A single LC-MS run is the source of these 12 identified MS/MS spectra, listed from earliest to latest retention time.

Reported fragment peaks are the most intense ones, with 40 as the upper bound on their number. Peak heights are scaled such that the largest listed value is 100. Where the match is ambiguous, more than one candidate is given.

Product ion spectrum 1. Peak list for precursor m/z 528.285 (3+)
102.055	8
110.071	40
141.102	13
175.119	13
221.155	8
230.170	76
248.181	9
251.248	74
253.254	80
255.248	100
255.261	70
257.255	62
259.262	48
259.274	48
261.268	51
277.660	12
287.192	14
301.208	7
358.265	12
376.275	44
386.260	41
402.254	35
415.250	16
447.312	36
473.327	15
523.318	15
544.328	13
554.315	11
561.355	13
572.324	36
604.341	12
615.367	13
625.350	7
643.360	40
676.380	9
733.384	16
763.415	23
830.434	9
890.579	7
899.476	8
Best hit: [TMT6plex]-GVHETPETSAAVR (90%)
Formula: C64[13C]4H112N19[15N]O23 | Theoretical neutral mass: 1581.8314 Da | Source protein: Ammonium transporter (MGAL_10B007021, A0A8B6D1E6)
Assigned peaks: 102.055 [immonium E]; 110.071 [immonium H]; 175.119 [y1]; 230.170 [tag ion]; 287.192 [b1]; 358.265 [a2]; 386.260 [b2]; 523.318 [b3]; 604.341 [y6]; 733.384 [y7]; 830.434 [y8]

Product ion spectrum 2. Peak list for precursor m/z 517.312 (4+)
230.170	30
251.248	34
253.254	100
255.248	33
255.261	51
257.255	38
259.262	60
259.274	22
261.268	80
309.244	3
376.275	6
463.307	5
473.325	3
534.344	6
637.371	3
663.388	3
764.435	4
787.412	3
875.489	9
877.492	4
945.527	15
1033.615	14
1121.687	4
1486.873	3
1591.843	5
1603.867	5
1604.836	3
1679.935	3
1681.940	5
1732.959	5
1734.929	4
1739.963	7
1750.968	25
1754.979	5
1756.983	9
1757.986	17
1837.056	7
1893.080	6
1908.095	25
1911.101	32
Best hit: [TMT6plex]-NK[TMT6plex]EDK[TMT6plex]TEASK[TMT6plex] (90%)
Formula: C78[13C]16H160N18[15N]4O28 | Theoretical neutral mass: 2065.2191 Da | Source protein: Major vault protein (MGAL_10B062589, A0A8B6C847)
Assigned peaks: 230.170 [tag ion]; 376.275 [y1]; 463.307 [y2]; 534.344 [y3]; 663.388 [y4]; 764.435 [y5]; 1033.615 [prec^2]; 1121.687 [y6]

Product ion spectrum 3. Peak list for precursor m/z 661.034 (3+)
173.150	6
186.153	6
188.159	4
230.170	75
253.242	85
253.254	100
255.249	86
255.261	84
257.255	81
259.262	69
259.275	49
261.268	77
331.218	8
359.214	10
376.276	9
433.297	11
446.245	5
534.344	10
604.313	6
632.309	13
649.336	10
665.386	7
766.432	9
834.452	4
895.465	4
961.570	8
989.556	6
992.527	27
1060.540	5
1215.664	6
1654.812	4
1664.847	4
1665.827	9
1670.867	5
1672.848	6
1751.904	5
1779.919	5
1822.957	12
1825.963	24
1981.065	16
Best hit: [TMT6plex]-ESGEK[TMT6plex]PETMTGK[TMT6plex] (90%)
Formula: C76[13C]12H148N17[15N]3O28S | Theoretical neutral mass: 1980.0806 Da | Source protein: Minor histocompatibility antigen H13 (MGAL_10B020169, A0A8B6BPQ2)
Assigned peaks: 230.170 [tag ion]; 331.218 [a1]; 359.214 [b1]; 376.276 [y1]; 433.297 [y2]; 446.245 [b2]; 534.344 [y3]; 604.313 [a4]; 632.309 [b4]; 665.386 [y4]; 766.432 [y5]; 992.527 [y7]; 1215.664 [b7]

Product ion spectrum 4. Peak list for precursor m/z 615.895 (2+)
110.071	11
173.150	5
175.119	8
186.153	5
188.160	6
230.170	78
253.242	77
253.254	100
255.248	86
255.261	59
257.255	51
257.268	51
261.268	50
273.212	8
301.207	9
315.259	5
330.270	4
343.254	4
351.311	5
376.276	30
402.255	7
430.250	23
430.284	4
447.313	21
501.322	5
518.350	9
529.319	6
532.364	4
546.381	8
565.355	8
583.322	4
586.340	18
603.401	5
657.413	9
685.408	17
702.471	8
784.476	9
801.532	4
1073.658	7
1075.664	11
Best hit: [TMT6plex]-AEVGVVAK[TMT6plex] (99%)
Formula: C50[13C]8H101N11[15N]2O15 | Theoretical neutral mass: 1229.7749 Da | Source protein: AP-3 complex subunit beta (MGAL_10B084364, A0A8B6DV25)
Assigned peaks: 230.170 [tag ion]; 273.212 [a1]; 301.207 [b1]; 376.276 [y1]; 402.255 [a2]; 430.250 [b2]; 430.284 [y2-17]; 447.313 [y2]; 501.322 [a3]; 529.319 [b3]; 546.381 [y3]; 586.340 [b4]; 657.413 [a5]; 685.408 [b5]; 702.471 [y5]; 784.476 [b6]; 801.532 [y6]

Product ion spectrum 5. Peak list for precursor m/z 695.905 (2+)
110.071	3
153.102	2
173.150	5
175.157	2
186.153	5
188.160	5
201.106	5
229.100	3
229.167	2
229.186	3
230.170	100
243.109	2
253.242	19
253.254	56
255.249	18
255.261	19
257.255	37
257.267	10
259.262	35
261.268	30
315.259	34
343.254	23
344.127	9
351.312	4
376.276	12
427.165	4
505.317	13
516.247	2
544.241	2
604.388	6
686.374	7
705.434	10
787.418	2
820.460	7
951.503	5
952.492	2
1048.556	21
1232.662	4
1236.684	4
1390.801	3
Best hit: [TMT6plex]-LPMDTVEK[TMT6plex] (99%)
Formula: C56[13C]8H109N11[15N]2O18S | Theoretical neutral mass: 1389.7943 Da | Source protein: 26S proteasome regulatory subunit N6 (MGAL_10B067305, A0A8B6CCJ8)
Assigned peaks: 230.170 [tag ion]; 315.259 [a1]; 343.254 [b1]; 344.127 [internal PMD]; 376.276 [y1]; 505.317 [y2]; 544.241 [internal PMDTV]; 604.388 [y3]; 686.374 [b4]; 705.434 [y4]; 787.418 [b5]; 820.460 [y5]; 951.503 [y6]; 1048.556 [y7]; 1390.801 [prec]

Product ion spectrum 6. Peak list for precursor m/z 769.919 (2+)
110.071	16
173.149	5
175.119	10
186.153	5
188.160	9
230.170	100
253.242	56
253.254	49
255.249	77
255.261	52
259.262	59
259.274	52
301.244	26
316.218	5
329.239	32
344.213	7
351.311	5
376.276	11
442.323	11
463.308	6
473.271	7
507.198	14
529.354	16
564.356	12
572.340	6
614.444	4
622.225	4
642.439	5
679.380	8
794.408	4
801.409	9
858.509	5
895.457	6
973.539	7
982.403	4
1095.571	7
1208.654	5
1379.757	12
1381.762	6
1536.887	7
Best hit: [TMT6plex]-NPSEVMFEK[TMT6plex] (90%)
Formula: C63[13C]8H113N13[15N]2O20S | Theoretical neutral mass: 1537.8216 Da | Source protein: Glutathione S-transferase kappa (MGAL_10B065926, A0A8B6DPN9)
Assigned peaks: 230.170 [tag ion]; 316.218 [a1]; 344.213 [b1]; 376.276 [y1]

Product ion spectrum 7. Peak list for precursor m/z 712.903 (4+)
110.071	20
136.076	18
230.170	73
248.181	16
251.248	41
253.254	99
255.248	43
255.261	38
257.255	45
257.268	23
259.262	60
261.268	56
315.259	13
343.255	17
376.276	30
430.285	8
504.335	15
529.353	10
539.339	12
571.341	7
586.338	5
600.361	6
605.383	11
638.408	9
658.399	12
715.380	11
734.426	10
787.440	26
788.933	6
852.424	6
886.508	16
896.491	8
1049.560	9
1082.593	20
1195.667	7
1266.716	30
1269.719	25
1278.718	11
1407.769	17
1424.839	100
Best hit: [TMT6plex]-RLEAELVTHEPAIQAVQETGAK[TMT6plex] (90%)
Formula: C119[13C]8H212N32[15N]2O39 | Theoretical neutral mass: 2847.5860 Da | Source protein: Spectrin alpha (MGAL_10B045158, A0A8B6D810)
Assigned peaks: 110.071 [immonium H]; 230.170 [tag ion]; 376.276 [y1]; 430.285 [y2-17]; 504.335 [y3]; 571.341 [b8^2]; 605.383 [y4]; 734.426 [y5]; 1407.769 [b10]
Probably co-isolated: [TMT6plex]-LSVEEVYK[TMT6plex] (2+), giving 529.353 [b3]; 539.339 [y2]; 638.408 [y3]; 658.399 [b4]; 787.440 [b5]; 886.508 [b6]; 896.491 [y5]; 1082.593 [y7]

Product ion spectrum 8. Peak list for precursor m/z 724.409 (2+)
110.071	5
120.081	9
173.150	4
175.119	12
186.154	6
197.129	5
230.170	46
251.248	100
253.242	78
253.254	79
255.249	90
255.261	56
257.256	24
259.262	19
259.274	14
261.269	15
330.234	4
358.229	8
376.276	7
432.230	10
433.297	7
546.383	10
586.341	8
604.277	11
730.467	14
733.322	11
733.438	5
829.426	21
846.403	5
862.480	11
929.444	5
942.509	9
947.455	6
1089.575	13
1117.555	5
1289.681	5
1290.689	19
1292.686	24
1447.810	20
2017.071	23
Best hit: [TMT6plex]-QLDEGGIFIAR (90%)
Formula: C62[13C]4H107N16[15N]O19 | Theoretical neutral mass: 1446.8034 Da | Source protein: Tyrosine-protein kinase (MGAL_10B092248B, A0A8B6FAT2)
Assigned peaks: 120.081 [immonium F]; 175.119 [y1]; 230.170 [tag ion]; 330.234 [a1]; 358.229 [b1]; 586.341 [b3]; 733.438 [y7]; 829.426 [b6]; 862.480 [y8]; 942.509 [b7]; 1089.575 [b8]; 1447.810 [prec]

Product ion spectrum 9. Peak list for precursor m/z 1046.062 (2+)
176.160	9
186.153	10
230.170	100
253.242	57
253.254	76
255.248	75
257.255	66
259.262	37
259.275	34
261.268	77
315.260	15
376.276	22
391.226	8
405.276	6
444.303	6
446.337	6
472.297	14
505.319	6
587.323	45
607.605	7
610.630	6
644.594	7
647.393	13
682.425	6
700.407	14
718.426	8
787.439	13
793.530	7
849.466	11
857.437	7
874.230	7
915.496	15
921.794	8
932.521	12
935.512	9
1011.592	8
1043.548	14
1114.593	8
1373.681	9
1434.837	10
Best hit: [TMT6plex]-IEDLSQQAQMAAAEK[TMT6plex] (99%)
Formula: C83[13C]8H153N21[15N]2O30S | Theoretical neutral mass: 2090.1083 Da
Assigned peaks: 230.170 [tag ion]; 315.260 [a1]; 376.276 [y1]; 444.303 [a2]; 472.297 [b2]; 505.319 [y2]; 587.323 [b3]; 647.393 [y4]; 700.407 [b4]; 718.426 [y5]; 787.439 [b5]; 849.466 [y6]; 915.496 [b6]; 1043.548 [b7]; 1114.593 [b8]; 1373.681 [b10]

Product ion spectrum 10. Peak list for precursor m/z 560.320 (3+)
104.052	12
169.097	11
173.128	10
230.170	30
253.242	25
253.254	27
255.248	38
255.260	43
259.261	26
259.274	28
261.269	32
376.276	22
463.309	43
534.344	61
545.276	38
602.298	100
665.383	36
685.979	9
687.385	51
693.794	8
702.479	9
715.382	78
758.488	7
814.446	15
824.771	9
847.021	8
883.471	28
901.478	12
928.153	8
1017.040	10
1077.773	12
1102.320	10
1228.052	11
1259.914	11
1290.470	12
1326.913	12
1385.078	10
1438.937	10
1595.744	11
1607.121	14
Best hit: [TMT6plex]-EADGIVSLMASK[TMT6plex] (99%)
Formula: C67[13C]8H129N15[15N]2O23S | Theoretical neutral mass: 1677.9377 Da | Source protein: Protein disulfide-isomerase (MGAL_10B041861, A0A8B6G1S8)
Assigned peaks: 104.052 [immonium M]; 230.170 [tag ion]; 376.276 [y1]; 463.309 [y2]; 534.344 [y3]; 545.276 [b3]; 602.298 [b4]; 665.383 [y4]; 687.385 [a5]; 715.382 [b5]; 814.446 [b6]; 883.471 [b7-18]; 901.478 [b7]

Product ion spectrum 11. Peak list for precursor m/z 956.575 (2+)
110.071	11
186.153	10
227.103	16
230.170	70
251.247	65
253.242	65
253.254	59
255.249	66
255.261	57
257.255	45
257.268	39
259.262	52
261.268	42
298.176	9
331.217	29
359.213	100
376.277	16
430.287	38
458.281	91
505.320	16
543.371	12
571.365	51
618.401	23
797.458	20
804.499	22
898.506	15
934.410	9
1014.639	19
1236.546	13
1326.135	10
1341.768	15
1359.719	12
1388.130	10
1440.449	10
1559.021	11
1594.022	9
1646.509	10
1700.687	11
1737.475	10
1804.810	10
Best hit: [TMT6plex]-EVLPETPLSVIEK[TMT6plex] (99%)
Formula: C82[13C]8H152N16[15N]2O26 | Theoretical neutral mass: 1911.1334 Da | Source protein: Lipid droplet-regulating VLDL assembly factor AUP1 (MGAL_10B022963, A0A8B6EU53)
Assigned peaks: 230.170 [tag ion]; 298.176 [internal PLS]; 331.217 [a1]; 359.213 [b1]; 376.277 [y1]; 430.287 [a2]; 458.281 [b2]; 505.320 [y2]; 543.371 [a3]; 571.365 [b3]; 618.401 [y3]; 797.458 [b5]; 804.499 [y5]; 898.506 [b6]; 1014.639 [y7]; 1341.768 [y10]

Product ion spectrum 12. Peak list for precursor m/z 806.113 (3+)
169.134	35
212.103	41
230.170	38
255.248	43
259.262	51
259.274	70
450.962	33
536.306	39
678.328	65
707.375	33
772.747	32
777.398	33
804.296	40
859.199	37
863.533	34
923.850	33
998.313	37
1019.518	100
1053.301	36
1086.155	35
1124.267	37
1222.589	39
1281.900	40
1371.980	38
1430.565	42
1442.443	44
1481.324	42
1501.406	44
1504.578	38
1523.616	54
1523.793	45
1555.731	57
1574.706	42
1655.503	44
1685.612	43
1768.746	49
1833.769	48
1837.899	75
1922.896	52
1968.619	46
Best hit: [TMT6plex]-AFDDVLEPNPVLVELC[Carbamidomethyl]K[TMT6plex] (90%)
Formula: C104[13C]8H180N22[15N]2O32S | Theoretical neutral mass: 2415.3125 Da | Source protein: FAD synthase (MGAL_10B039748, A0A8B6G4I8)
Assigned peaks: 230.170 [tag ion]; 536.306 [y2]; 678.328 [b4]; 777.398 [b5]; 1019.518 [b7]

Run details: Organism of origin: Mytilus galloprovincialis. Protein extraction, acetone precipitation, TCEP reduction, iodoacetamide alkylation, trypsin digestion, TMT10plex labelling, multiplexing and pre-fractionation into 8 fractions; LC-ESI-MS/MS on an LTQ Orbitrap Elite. Conditions of this sample: material: oocytes; multiplexed conditions: seawater control, DMSO 1.5 M, ethylene glycol 1.5 M, each cryoprotectant with flash freezing or monitored slow freezing; fraction: 4. Digestion was done with trypsin. Which instrument? LTQ Orbitrap Elite.